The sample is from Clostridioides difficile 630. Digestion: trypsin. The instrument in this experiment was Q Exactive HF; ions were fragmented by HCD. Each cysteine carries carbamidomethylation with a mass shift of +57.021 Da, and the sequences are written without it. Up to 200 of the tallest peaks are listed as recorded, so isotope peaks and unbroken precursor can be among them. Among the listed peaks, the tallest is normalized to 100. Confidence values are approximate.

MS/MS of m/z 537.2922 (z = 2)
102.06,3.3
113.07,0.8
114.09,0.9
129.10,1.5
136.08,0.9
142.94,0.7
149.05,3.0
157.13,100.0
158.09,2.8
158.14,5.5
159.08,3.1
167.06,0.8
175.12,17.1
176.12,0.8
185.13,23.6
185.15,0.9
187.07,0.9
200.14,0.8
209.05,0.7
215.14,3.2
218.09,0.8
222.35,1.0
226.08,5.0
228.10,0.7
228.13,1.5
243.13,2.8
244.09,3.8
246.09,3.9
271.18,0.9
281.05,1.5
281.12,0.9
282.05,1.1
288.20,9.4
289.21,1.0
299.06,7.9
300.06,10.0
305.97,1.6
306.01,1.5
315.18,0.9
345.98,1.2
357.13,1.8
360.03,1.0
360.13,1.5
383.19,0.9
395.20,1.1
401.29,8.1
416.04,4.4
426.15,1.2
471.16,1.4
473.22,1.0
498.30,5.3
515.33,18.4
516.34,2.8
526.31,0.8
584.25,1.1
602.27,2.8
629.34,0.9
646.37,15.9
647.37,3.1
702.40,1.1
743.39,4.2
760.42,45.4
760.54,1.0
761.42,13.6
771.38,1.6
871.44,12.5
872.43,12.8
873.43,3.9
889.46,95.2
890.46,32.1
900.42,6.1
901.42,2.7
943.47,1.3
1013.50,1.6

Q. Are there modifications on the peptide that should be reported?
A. No modifications to list.

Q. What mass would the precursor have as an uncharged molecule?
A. 1072.570 Da, i.e. (m/z − 1.00728) × 2.

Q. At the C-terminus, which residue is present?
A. Residue: arginine (R).

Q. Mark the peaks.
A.
175.12  y1
288.20  y2
401.29  y3
515.33  y4
646.37  y5
760.42  y6
889.46  y7
185.13  b2
158.09  y1-NH3
271.18  y2-NH3
498.30  y4-NH3
629.34  y5-NH3
315.18  y5-NH3(2+)
743.39  y6-NH3
871.44  y7-H2O
872.43  y7-NH3
157.13  a2
200.14  internal NL-CO
215.14  internal IE-CO
218.09  internal NM-CO
226.08  internal EN-H2O
228.13  internal NL
243.13  internal IE
244.09  internal EN
246.09  internal NM
360.13  internal NMN
473.22  internal NMNL
102.06  Imm-E
158.14  a2 13C
176.12  y1 13C
289.21  y2 13C
516.34  y4 13C
647.37  y5 13C
761.42  y6 13C
873.43  y7-NH3 13C
890.46  y7 13C

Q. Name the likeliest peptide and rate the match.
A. AIENMNLLR 99%